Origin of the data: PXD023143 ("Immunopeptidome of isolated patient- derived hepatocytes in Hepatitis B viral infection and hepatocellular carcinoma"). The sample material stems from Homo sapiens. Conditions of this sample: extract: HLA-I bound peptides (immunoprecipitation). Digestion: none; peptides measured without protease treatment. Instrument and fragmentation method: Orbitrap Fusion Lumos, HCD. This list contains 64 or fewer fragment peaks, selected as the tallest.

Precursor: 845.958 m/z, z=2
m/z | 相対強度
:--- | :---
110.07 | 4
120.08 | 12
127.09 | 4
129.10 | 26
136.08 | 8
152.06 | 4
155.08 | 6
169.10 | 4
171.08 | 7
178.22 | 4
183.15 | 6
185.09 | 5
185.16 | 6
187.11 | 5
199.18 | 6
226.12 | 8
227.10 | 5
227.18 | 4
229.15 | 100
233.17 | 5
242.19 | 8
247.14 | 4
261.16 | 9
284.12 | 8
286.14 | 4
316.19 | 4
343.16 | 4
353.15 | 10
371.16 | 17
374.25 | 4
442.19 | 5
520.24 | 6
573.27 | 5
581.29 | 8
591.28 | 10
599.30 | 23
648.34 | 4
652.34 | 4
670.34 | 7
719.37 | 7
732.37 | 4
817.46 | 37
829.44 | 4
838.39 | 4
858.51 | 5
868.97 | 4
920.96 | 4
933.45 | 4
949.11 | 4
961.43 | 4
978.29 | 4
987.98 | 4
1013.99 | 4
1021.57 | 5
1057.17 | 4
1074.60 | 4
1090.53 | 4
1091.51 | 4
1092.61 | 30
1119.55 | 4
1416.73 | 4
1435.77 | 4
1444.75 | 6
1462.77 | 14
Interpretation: LFLKPSTAYAPEGSPI
ID confidence: 90%
Molecular formula: C80H123N17O23; Monoisotopic mass: 1689.8978 Da; Matched intensity: 58%; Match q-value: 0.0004; Order not fixed by the main ion series: L1-F2, K4-A8, P11-G13, P15-I16
Peak identities: 120.08 immonium F | 136.08 immonium Y | 169.10 internal-AP | 185.09 internal-PS | 227.10 internal-PE | 229.15 y2 | 233.17 a2 | 242.19 internal-LK | 261.16 b2 | 284.12 internal-PEG | 286.14 internal-PST | 316.19 y3 | 371.16 internal-PEGS | 374.25 b3 | 520.24 internal-PSTAY | 581.29 y6-H2O | 591.28 internal-PSTAYA | 599.30 y6 | 652.34 y7-H2O | 670.34 y7 | 858.51 b8 | 1021.57 b9 | 1074.60 b10-H2O | 1092.61 b10 | 1444.75 b14-H2O | 1462.77 b14